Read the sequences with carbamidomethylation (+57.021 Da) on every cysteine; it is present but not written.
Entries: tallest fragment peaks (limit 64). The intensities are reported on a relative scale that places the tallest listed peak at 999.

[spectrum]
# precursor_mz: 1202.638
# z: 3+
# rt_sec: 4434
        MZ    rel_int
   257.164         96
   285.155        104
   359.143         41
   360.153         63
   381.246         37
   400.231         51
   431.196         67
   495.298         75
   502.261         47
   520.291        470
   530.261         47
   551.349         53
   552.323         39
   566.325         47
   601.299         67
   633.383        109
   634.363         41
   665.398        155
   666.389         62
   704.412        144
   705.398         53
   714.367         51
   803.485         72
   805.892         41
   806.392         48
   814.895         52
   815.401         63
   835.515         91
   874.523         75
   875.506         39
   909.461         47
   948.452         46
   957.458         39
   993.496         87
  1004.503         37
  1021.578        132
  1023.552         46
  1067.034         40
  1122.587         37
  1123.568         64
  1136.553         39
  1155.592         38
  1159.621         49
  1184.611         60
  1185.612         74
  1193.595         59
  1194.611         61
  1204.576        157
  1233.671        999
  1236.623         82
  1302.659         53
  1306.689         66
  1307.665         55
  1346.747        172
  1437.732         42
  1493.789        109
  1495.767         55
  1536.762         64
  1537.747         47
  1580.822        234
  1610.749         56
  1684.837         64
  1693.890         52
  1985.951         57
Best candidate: GGAVPIGIGIGN[Deamidated]ADITEM[Oxidation]QTISFIPDFAVAIPTFR (55%); else GGAVPIGIGIGNADITEM[Oxidation]QTISFIPDFAVAIPTFR selected as M+1 (20%); else GGAVPIGIGIGNADITEM[Oxidation]Q[Deamidated]TISFIPDFAVAIPTFR (15%)
From protein: Collagen alpha-3(VI) chain (COL6A3, P12111)
Position in protein: 1158-1192
Neutral mass: 3604.892 Da
Explained peaks (first sequence): y11 1233.671, y4 520.291, y14 1580.822, y12 1346.747, b8 665.398, y6 704.412, y9 1021.578, y5 633.383, y13 1493.789, b4 285.155, a4 257.164, b10 835.515, y8 874.523, b6 495.298, y7 803.485, int. PDFAVA 601.299, int. PDFA 431.196, b15 1306.689, b17 1536.762, b14 1193.595, int. PDFAV 530.261, b7 552.323

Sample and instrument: The sample originates from Homo sapiens. Recorded for this sample: material: kidney biopsy, formalin-fixed paraffin-embedded; clinical group: focal segmental glomerulosclerosis (children). Protein cleavage by trypsin. These are HCD spectra acquired on Q Exactive HF.